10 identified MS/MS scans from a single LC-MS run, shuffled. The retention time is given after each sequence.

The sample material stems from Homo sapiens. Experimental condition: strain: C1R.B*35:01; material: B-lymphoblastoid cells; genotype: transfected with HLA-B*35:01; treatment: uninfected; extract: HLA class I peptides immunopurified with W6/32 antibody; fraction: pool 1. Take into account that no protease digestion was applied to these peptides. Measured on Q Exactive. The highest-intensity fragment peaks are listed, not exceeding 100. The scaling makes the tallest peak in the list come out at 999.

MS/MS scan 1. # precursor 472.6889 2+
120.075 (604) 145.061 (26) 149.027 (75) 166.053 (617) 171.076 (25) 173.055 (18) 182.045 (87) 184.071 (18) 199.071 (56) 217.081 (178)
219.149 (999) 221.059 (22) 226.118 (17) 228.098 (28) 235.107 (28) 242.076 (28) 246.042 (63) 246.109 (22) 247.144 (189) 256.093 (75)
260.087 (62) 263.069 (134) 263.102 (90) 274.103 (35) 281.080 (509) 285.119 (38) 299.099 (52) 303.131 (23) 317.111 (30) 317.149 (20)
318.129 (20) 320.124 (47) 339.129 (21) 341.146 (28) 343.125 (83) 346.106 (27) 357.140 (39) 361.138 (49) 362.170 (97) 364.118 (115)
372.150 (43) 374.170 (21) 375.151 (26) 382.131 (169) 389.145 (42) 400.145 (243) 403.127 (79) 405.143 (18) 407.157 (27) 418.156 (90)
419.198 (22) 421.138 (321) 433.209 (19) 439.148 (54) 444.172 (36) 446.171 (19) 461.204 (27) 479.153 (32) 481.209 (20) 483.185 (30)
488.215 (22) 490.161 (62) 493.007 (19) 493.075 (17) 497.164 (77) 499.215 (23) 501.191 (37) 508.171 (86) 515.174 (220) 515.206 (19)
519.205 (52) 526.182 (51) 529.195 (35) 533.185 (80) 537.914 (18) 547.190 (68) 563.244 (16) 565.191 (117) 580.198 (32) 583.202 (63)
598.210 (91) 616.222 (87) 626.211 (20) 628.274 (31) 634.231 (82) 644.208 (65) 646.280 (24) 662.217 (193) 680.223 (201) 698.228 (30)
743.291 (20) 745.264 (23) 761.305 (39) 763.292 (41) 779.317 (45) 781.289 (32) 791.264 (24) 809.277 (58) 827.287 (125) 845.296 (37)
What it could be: {"VFDGSGTDM(ox)": "99%"}
Assignments:
145.061  int. GS
166.053  y1
173.055  int. DG
217.081  y2-CH4SO
219.149  a2
228.098  int. SGT-H2O
235.107  int. FD-CO
242.076  int. DGS-H2O
246.109  int. SGT
247.144  b2
256.093  int. GTD-H2O
260.087  int. DGS
263.069  y2-H2O
263.102  int. FD
274.103  int. GTD
281.080  y2
303.131  int. GSGT
317.111  int. DGSG
318.129  y3-CH4SO
320.124  int. FDG
361.138  int. SGTD
362.170  b3
364.118  y3-H2O
375.151  y4-CH4SO
382.131  y3
407.157  int. FDGS
421.138  y4-H2O
439.148  y4
488.215  b5-H2O
508.171  y5-H2O
519.205  y6-CH4SO
526.182  y5
563.244  b6
565.191  y6-H2O
583.202  y6
634.231  y7-CH4SO
646.280  b7-H2O
680.223  y7-H2O
698.228  y7
761.305  b8-H2O
779.317  b8
827.287  y8-H2O
845.296  y8
Elution time: 31.9 minutes

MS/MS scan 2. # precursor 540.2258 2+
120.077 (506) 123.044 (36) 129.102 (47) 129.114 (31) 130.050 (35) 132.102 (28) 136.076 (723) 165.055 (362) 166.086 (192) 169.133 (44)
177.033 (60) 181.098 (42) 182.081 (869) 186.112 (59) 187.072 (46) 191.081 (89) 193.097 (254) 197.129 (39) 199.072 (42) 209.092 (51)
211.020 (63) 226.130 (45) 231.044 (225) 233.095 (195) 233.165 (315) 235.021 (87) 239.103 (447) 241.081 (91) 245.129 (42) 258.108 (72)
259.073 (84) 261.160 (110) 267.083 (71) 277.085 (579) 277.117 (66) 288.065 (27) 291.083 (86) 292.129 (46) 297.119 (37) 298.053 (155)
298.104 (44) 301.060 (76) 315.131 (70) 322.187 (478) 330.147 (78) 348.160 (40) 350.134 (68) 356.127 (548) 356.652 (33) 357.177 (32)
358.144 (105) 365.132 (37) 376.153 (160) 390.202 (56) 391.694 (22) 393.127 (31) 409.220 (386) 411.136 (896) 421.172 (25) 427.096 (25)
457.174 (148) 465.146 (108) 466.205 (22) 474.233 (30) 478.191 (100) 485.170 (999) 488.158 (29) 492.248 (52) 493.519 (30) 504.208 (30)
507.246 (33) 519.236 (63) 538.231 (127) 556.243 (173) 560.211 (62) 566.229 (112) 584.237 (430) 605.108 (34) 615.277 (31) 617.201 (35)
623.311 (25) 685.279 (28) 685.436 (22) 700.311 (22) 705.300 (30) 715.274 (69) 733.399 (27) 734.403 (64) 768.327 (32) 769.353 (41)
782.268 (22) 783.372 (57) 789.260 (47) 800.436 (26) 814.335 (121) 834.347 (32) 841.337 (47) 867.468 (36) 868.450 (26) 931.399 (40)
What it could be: {"(pyro)-QPM(ox)EVQEGY": "99%"}
Assignments:
136.076  imm Y
181.098  a2
182.081  y1
191.081  b2-H2O
209.092  b2
239.103  y2
292.129  b3-CH4SO
297.119  int. QEG-H2O
315.131  int. QEG
350.134  y3-H2O
356.127  b3
357.177  int. EVQ
358.144  int. M(ox)EV-H2O
376.153  int. M(ox)EV
421.172  b4-CH4SO
457.174  a4
478.191  y4-H2O
485.170  b4
504.208  int. M(ox)EVQ
556.243  a5
566.229  b5-H2O
584.237  b5
841.337  b7
Elution time: 54.5 minutes

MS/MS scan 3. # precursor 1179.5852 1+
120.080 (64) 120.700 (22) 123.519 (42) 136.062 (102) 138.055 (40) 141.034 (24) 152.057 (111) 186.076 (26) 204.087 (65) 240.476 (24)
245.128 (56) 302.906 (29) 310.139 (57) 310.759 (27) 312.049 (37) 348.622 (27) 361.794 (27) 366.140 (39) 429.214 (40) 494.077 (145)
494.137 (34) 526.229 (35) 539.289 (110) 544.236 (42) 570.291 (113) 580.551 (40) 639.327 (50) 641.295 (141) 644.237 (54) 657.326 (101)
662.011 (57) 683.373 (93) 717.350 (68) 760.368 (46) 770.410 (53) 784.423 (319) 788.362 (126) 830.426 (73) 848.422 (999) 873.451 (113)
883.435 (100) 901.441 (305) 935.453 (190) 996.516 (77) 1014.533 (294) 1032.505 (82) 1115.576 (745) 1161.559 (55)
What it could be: {"FPSPPDFILM(ox)": "99%"}
Assignments:
120.080  imm F
245.128  b2
310.139  int. PPD
429.214  b4
539.289  y4
570.291  int. PPDFI
641.295  b6
683.373  int. PPDFIL
760.368  a7
784.423  y7-CH4SO
788.362  b7
848.422  y7
873.451  a8
883.435  b8-H2O
901.441  b8
935.453  y8
996.516  b9-H2O
1014.533  b9
1032.505  y9
1115.576  precursor-CH4SO
1161.559  precursor-H2O
Elution time: 76.0 minutes

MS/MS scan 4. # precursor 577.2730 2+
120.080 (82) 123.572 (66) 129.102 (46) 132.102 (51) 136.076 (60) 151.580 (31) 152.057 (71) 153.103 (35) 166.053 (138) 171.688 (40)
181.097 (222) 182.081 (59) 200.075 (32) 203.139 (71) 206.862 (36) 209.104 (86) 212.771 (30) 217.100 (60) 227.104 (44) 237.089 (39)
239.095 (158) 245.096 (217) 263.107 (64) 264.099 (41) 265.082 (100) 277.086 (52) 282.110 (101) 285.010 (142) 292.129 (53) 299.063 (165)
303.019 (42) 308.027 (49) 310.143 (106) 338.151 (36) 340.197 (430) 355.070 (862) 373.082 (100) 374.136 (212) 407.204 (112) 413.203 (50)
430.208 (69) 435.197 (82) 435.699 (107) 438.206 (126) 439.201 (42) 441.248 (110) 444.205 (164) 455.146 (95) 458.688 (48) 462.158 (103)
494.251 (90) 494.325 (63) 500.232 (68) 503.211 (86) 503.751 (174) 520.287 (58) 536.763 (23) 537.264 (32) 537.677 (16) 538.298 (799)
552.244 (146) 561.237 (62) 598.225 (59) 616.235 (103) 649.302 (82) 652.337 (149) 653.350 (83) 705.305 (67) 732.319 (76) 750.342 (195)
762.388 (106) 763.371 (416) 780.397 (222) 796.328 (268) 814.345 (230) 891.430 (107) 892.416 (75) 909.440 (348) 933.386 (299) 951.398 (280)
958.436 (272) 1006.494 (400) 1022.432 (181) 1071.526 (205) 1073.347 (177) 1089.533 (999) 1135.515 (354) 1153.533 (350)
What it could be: {"M(ox)PEQNPTHAL": "99%"}
Assignments:
132.102  y1
181.097  b2-CH4SO
203.139  y2
209.104  int. HA
217.100  a2
227.104  int. PE
245.096  b2
340.197  y3
374.136  b3
407.204  int. PTHA
441.248  y4
503.211  b9-NH3++
503.751  y9++
520.287  y5-H2O
538.298  y5
552.244  b5-CH4SO
598.225  b5-H2O
616.235  b5
652.337  y6
750.342  b7-CH4SO
762.388  y7-H2O
763.371  y7-NH3
780.397  y7
796.328  b7-H2O
814.345  b7
891.430  y8-H2O
892.416  y8-NH3
909.440  y8
933.386  b8-H2O
951.398  b8
958.436  b9-CH4SO
1006.494  y9
1022.432  b9
1153.533  precursor
Elution time: 26.6 minutes

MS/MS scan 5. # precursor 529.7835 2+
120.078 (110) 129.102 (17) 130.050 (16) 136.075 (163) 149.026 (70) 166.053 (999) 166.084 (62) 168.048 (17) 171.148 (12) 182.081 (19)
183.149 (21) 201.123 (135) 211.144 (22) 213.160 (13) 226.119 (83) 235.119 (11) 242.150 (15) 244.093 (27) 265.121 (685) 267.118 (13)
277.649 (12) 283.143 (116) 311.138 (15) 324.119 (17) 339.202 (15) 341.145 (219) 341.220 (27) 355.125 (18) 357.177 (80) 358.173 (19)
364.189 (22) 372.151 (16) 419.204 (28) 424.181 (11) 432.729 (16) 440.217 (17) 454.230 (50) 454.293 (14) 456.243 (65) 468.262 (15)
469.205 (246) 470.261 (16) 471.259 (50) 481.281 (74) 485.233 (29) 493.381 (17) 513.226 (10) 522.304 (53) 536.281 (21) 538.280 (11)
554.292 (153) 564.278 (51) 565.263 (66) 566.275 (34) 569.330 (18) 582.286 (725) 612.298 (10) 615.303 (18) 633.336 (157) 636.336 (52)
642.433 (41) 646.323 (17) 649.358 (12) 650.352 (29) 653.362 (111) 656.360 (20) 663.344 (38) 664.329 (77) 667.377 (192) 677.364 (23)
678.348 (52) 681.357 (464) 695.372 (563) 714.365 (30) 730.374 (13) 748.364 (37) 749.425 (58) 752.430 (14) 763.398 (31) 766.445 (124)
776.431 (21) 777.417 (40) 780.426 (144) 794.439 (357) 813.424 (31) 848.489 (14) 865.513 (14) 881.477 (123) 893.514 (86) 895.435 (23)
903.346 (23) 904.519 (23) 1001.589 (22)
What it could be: {"IPQDQLVVM(ox)": "99%"}
Assignments:
166.053  y1
183.149  a2
201.123  y2-CH4SO
211.144  b2
213.160  int. LV
226.119  int. PQ
242.150  int. QL
244.093  int. QD
265.121  y2
339.202  b3
341.145  int. PQD
341.220  int. QLV
357.177  int. DQL
364.189  y3
372.151  int. QDQ
454.230  b4
456.243  int. DQLV
469.205  int. PQDQ
485.233  int. QDQL
554.292  a5
564.278  b5-H2O
565.263  b5-NH3
582.286  b5
656.360  y6-CH4SO
667.377  a6
677.364  b6-H2O
678.348  b6-NH3
681.357  int. PQDQLV
695.372  b6
766.445  a7
776.431  b7-H2O
777.417  b7-NH3
794.439  b7
865.513  a8
881.477  y8-CH4SO
893.514  b8
Likely co-fragmented peptide: YFDPANGKF [z=2] - y1 166.084, b2 311.138, y5 536.281, y6 633.336, y7 748.364, y8 895.435
Elution time: 48.2 minutes

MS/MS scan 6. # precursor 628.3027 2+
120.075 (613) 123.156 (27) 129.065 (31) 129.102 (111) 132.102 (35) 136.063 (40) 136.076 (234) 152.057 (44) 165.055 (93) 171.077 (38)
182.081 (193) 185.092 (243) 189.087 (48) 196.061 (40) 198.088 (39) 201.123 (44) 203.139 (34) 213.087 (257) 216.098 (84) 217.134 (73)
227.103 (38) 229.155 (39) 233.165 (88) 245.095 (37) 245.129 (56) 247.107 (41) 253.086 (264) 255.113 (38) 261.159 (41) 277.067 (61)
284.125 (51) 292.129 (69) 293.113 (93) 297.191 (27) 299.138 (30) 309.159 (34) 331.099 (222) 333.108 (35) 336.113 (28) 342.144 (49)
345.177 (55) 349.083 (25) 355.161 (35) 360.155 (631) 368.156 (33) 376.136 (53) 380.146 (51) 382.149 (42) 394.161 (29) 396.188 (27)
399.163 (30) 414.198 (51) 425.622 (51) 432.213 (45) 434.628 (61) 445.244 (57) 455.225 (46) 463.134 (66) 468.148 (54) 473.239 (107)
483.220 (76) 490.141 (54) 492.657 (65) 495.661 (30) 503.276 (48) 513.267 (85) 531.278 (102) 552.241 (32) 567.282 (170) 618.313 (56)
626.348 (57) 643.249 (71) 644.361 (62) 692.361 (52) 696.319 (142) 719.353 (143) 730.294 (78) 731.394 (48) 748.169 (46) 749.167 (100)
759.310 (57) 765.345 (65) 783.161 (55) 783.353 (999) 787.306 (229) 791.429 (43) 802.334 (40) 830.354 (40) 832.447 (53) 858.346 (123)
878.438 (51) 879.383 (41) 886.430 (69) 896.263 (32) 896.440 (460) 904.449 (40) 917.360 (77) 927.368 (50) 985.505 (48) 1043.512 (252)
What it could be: {"DPFLSEKSVSM(ox)": "99%"}
Assignments:
185.092  a2
189.087  y2-CH4SO
201.123  int. LS
213.087  b2
217.134  int. PF-CO
233.165  int. FL-CO
245.129  int. PF
253.086  y2
261.159  int. FL
342.144  b3-H2O
345.177  int. SEK
360.155  b3
445.244  a4
455.225  b4-H2O
473.239  b4
567.282  y5
696.319  y6
719.353  y7-CH4SO
765.345  y7-H2O
783.353  y7
832.447  y8-CH4SO
878.438  y8-H2O
886.430  b8-H2O
896.440  y8
904.449  b8
985.505  b9-H2O
1043.512  y9
Elution time: 43.4 minutes

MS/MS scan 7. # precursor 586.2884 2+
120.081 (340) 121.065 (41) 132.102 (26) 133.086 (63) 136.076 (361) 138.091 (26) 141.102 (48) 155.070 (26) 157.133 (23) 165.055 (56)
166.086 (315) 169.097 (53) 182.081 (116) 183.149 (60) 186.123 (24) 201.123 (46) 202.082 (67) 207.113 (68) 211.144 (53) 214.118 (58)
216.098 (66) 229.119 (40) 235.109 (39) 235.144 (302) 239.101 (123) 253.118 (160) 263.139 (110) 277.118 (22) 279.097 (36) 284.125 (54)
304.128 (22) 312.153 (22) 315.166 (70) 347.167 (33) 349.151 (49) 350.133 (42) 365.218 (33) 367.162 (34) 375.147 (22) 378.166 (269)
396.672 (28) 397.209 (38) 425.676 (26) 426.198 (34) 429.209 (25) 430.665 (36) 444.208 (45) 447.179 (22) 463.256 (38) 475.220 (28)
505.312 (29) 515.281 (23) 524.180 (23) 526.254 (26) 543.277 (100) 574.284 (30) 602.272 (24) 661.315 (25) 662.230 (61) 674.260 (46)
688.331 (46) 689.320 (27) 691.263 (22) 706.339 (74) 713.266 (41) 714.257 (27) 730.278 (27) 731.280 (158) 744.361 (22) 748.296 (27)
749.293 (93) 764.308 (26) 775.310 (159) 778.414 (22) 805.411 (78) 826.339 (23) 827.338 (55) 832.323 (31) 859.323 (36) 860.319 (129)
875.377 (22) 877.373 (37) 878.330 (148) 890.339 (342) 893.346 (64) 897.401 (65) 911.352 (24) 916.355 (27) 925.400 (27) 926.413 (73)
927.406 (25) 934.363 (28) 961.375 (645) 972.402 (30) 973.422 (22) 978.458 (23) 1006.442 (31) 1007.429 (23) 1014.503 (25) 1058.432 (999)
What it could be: {"VYDITNVNSF": "99%"}
Assignments:
120.081  imm F
136.076  imm Y
166.086  y1
235.109  y2-H2O
235.144  a2
253.118  y2
263.139  b2
315.166  int. TNV
349.151  y3-H2O
350.133  y3-NH3
367.162  y3
378.166  b3
429.209  int. TNVN
444.208  int. DITN
574.284  b5-H2O
688.331  b6-H2O
689.320  b6-NH3
706.339  b6
805.411  b7
Elution time: 63.4 minutes

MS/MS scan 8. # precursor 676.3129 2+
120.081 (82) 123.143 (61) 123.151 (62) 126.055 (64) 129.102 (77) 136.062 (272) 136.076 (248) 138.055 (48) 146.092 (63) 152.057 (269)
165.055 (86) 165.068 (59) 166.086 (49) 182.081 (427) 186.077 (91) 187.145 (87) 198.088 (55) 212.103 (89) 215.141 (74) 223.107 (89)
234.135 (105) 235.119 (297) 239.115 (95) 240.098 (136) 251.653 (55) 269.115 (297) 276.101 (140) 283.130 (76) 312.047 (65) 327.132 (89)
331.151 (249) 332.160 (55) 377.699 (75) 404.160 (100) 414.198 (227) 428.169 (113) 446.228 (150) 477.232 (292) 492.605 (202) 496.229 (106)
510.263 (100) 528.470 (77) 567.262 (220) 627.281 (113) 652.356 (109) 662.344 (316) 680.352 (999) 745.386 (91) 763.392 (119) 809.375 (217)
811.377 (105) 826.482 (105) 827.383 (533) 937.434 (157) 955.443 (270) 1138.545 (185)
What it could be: {"HPNFALM(ox)QQSY": "99%"}
Assignments:
120.081  imm F
136.076  imm Y
182.081  y1
212.103  int. PN
235.119  b2
269.115  y2
276.101  int. M(ox)Q
331.151  b3-H2O
332.160  b6-NH3++
404.160  int. M(ox)QQ
414.198  b7++
496.229  b4
567.262  b5
652.356  a6
662.344  b6-H2O
680.352  b6
763.392  b7-CH4SO
809.375  b7-H2O
827.383  b7
937.434  b8-H2O
955.443  b8
Elution time: 41.1 minutes

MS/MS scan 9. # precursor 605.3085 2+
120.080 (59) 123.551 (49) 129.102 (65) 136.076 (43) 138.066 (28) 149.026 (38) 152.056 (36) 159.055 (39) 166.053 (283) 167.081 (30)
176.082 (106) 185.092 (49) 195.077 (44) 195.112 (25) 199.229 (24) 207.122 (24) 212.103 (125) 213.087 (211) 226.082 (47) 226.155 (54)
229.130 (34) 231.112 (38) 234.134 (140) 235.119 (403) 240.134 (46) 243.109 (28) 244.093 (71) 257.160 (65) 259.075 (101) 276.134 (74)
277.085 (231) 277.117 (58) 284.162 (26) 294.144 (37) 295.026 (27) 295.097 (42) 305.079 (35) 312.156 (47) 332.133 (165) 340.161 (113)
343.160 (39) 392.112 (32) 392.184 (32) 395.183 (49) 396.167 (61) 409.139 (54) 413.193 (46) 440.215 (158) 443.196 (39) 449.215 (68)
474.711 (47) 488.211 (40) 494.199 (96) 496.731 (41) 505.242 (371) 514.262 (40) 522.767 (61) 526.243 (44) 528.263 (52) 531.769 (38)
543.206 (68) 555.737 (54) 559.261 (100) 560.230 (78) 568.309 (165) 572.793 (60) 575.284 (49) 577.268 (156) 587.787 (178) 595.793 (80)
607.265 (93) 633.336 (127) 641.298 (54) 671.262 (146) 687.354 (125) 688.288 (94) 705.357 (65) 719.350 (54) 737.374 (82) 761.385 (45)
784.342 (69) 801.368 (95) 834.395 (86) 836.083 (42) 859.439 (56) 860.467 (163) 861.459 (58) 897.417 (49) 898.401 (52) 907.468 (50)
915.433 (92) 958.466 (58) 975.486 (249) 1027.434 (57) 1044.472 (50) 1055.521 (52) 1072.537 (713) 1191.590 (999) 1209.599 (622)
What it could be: {"HPDVQKPNQF": "99%"}
Assignments:
120.080  imm F
207.122  a2
235.119  b2
276.134  y2-H2O
277.117  y2-NH3
294.144  y2
312.156  int. PDV
332.133  b3-H2O
340.161  int. PNQ
343.160  int. DVQ
440.215  int. PDVQ
449.215  b4
488.211  y4-NH3
505.242  y4
522.767  b9++
528.263  y9-NH3++
559.261  b5-H2O
568.309  int. PDVQK
577.268  b5
633.336  y5
687.354  b6-H2O
705.357  b6
761.385  y6
860.467  y7
958.466  y8-NH3
975.486  y8
1055.521  y9-NH3
1072.537  y9
1209.599  precursor
Elution time: 26.4 minutes

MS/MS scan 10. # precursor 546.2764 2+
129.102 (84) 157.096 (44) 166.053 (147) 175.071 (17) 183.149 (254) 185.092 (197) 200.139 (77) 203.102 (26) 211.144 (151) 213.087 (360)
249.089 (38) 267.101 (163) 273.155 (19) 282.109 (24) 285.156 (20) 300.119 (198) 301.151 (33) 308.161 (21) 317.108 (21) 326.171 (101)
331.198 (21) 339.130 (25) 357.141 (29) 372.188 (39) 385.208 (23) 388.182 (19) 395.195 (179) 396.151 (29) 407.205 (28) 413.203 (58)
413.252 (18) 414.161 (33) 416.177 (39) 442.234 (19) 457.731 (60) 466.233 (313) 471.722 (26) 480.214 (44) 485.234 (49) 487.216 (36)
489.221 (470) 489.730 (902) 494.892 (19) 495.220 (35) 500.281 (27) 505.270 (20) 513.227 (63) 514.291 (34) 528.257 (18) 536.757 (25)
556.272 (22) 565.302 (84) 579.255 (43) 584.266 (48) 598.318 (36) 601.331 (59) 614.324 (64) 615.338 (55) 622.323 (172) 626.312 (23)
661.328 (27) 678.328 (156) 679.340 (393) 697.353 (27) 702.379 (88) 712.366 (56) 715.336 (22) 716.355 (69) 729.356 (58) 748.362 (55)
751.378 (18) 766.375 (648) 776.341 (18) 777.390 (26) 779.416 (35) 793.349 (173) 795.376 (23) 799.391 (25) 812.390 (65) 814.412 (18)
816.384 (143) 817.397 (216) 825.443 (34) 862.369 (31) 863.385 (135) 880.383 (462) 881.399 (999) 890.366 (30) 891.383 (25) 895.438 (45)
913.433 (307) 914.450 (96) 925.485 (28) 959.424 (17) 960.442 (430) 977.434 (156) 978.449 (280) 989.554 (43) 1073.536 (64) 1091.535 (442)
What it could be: {"LPDSGGVAKTM(ox)": "99%"}
Assignments:
129.102  int. GV-CO
157.096  int. GV
166.053  y1
183.149  a2
185.092  int. PD-CO
200.139  int. AK
203.102  y2-CH4SO
211.144  b2
213.087  int. PD
249.089  y2-H2O
267.101  y2
282.109  int. PDS-H2O
285.156  int. GGVA
300.119  int. PDS
301.151  int. SGGV
308.161  b3-H2O
317.108  int. DSGG
326.171  b3
331.198  y3-CH4SO
357.141  int. PDSG
385.208  a4
395.195  y3
413.203  b4
414.161  int. PDSGG
457.731  y10-CH4SO++
466.233  y4
489.730  y10++
513.227  int. PDSGGV
565.302  y5
598.318  a7
622.323  y6
626.312  b7
661.328  y7-H2O
679.340  y7
697.353  b8
702.379  y8-CH4SO
748.362  y8-H2O
766.375  y8
825.443  b9
863.385  y9-H2O
881.399  y9
960.442  y10-H2O
978.449  y10
1091.535  precursor
Likely co-fragmented peptide: LPSDVREQM(ox) [z=2] - y4 579.255, y5 678.328, y6 793.349, y7 880.383, y8 977.434
Elution time: 25.3 minutes